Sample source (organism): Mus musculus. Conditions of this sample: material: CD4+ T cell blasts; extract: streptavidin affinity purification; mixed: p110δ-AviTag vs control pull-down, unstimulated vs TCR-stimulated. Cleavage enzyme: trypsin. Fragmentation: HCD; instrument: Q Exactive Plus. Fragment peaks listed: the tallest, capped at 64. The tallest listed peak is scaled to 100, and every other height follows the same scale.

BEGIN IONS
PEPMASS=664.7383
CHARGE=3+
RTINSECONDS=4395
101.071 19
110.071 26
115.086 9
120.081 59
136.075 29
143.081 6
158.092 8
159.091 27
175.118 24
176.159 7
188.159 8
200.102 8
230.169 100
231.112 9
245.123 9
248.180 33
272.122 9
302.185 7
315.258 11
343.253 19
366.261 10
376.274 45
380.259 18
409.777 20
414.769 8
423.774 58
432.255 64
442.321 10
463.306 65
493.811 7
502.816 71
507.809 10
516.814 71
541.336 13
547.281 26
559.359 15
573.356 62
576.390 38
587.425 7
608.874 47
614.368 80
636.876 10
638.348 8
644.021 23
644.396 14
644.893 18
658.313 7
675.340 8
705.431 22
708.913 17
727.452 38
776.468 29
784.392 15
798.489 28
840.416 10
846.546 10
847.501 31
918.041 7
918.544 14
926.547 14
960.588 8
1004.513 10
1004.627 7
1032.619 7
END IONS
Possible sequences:
  [TMT6plex]-K[TMT6plex]TASWLAAELSK[TMT6plex]	99%
Elemental formula: C83[13C]12H157N18[15N]3O24 | Theoretical neutral mass: 1991.2024 Da | Share of listed intensity explained: 49% | Bond coverage: 10 of 11 | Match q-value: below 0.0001 | Observed mass: 1991.193 Da | Residues the ladder does not order: T2-A3
Fragment matches: imm W at 159.091 | cleaved tag at 230.169 | int(AAE) at 272.122 | y1 at 376.274 | b3^2 at 380.259 | b4-H2O^2 at 414.769 | b4^2 at 423.774 | y2 at 463.306 | b5-H2O^2 at 507.809 | b5^2 at 516.814 | y3-NH3 at 559.359 | b6^2 at 573.356 | y3 at 576.390 | b1 at 587.425 | b7^2 at 608.874 | b8^2 at 644.396 | b8^2 M+1 at 644.893 | y4 at 705.431 | b9^2 at 708.913 | y5 at 776.468 | b4 at 846.546 | y6 at 847.501 | y7 at 960.588 | a5 at 1004.627 | b5 at 1032.619